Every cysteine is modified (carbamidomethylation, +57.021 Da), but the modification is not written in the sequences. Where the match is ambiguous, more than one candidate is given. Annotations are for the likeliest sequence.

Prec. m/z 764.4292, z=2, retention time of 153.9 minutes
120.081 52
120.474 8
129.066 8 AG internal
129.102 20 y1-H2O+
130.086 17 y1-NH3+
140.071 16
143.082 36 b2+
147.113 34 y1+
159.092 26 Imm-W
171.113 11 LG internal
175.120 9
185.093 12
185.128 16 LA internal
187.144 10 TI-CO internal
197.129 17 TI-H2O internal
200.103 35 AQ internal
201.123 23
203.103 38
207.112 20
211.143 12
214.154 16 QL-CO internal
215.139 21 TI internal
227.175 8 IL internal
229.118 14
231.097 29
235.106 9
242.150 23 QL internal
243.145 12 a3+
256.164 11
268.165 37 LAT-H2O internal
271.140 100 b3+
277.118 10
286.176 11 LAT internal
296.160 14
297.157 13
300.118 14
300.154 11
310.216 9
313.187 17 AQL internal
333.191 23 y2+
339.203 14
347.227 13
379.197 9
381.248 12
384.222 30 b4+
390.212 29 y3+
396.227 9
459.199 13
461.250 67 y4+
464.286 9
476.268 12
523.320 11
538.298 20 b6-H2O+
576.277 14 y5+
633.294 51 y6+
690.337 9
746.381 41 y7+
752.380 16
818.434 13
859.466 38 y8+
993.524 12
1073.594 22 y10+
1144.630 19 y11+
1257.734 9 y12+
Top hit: AAQLATILLGDAGWK
P(correct): 0.99
Also possible: nothing close
Modifications: none
Elemental formula: C70H114N18O20
Calculated mass: 1526.8457 Da
Precursor mass error: -1.2 ppm
Intensity explained: 64%
Bond coverage: 12 of 14
Precursor neutral mass: 1526.844 Da
Residues the ladder does not order: T6-I7
Probably co-isolated: TESFAQLFEESLK [z=2] - b2+ (231.097), y3+ (347.227), y4+ (476.268), y6+ (752.380), y8+ (993.524)

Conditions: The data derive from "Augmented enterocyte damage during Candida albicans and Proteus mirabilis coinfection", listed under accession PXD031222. Species in the dataset: Candida albicans and Proteus mirabilis HI4320. The sample: strain: HI4320; medium: KBM cell culture medium; treatment: none (unconditioned medium); time: 5 h. Proteolysis was carried out with trypsin. The spectra were recorded on Q Exactive HF.